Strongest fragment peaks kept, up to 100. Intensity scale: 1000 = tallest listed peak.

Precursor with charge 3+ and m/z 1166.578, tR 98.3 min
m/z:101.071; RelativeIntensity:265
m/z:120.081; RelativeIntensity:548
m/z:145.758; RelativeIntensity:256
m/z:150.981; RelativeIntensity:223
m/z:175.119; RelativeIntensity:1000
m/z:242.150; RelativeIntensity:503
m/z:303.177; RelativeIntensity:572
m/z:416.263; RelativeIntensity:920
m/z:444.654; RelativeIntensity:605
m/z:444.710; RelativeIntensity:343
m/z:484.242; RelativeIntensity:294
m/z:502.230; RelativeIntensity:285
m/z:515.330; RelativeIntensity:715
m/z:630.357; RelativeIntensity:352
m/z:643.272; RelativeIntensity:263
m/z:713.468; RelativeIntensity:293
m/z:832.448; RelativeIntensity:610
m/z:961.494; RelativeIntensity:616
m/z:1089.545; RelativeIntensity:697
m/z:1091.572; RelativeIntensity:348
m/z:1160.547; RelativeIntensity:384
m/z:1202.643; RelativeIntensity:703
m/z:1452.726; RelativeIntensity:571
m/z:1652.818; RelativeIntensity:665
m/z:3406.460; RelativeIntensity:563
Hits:
1. GLNQASTNAQNGISFIQTTEGYLQETTDIVQR, 0.90
Modified residues: none; Elemental formula: C148H237N43O55; Calculated monoisotopic mass: 3496.7070 Da; Intensity explained: 58%; Backbone bonds with an ion: 9 of 31; Measured neutral mass: 3496.712 Da; Stretches of unproven order: G1-T18, T19-Y22, I29-V30
Matched peaks:
175.119  y1+
303.177  y2+
515.330  y4+
630.357  y5+
832.448  y7+
961.494  y8+
1089.545  y9+
1202.643  y10+
1652.818  y14+
242.150  int(IQ)
101.071  imm Q
120.081  imm F

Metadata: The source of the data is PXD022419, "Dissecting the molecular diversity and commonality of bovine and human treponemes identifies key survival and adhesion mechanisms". Recorded for this sample: material: cell pellet. Digestion enzyme: trypsin. Tandem mass spectra were obtained on Q Exactive.